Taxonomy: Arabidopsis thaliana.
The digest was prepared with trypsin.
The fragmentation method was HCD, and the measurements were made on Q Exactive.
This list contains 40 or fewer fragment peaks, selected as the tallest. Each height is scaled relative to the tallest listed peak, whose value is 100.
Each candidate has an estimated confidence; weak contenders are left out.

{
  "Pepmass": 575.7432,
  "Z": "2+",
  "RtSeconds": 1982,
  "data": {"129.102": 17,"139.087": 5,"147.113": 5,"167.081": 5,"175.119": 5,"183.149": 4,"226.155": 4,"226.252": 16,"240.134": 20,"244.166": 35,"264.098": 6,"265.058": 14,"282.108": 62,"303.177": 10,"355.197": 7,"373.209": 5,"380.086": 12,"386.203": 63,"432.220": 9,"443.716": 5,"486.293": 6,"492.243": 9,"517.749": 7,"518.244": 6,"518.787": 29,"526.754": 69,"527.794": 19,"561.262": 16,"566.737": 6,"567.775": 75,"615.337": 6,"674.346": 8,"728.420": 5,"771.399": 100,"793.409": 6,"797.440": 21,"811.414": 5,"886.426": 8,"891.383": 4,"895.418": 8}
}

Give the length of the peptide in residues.
Peptide length = 9 residues.

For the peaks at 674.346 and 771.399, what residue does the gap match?
With a residue mass of 97.053, proline (P) matches the gap of 97.053.

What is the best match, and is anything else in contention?
S(ph)PDPLEEQR
Estimated probability: 99%

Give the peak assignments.
771.399 y6; 526.754 prec-H3PO4++; 386.203 y6++; 282.108 b3-H3PO4; 561.262 y4; 265.058 b2; 380.086 b3; 303.177 y2; 432.220 y3; 492.243 y8++; 674.346 y5; 886.426 y7; 566.737 prec-H2O++; 167.081 b2-H3PO4; 175.119 y1; 443.716 y7++

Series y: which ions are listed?
y1, y2, y3, y4, y5, y6, y7 and y8.

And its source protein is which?
cyclin-dependent kinase (AT9943_LOCUS4874, A0A7G2E4R9), residues 728 to 736; it is shared, with other genes numbering 3.

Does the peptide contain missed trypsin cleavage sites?
No.